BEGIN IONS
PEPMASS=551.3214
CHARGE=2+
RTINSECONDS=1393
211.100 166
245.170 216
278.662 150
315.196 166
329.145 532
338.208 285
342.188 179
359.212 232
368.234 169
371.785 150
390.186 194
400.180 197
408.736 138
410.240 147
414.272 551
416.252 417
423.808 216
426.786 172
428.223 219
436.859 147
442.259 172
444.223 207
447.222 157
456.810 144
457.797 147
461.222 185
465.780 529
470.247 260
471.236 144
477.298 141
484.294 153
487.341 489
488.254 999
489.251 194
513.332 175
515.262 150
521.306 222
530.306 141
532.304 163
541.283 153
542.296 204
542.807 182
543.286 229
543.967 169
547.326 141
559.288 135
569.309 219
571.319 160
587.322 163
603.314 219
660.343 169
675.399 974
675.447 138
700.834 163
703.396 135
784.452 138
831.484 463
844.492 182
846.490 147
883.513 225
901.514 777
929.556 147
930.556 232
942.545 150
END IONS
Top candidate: TVGTVMVVAPK
Est. probability: 0.90
Modifications: none; Chemical formula: C49H88N12O14S; Calculated monoisotopic mass: 1100.6264 Da; Bond coverage: 4 of 10; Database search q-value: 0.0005; Protein match: Ig mu chain C region (JEQ12_008126, A0A835ZX73); Protein positions: 161-171; Species: Ovis aries; Order not fixed by the main ion series: T1-V2, T4-M6, V8-K11
Fragment assignments: 414.272 y4, 442.259 y9-H2O++, 513.332 y5, 542.807 prec-NH3++, 844.492 y8, 883.513 y9-H2O, 901.514 y9

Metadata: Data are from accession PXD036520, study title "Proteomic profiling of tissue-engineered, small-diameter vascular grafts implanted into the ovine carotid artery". The sample under study is from Ovis aries. Protease for the digest: trypsin. MS used: timsTOF Pro.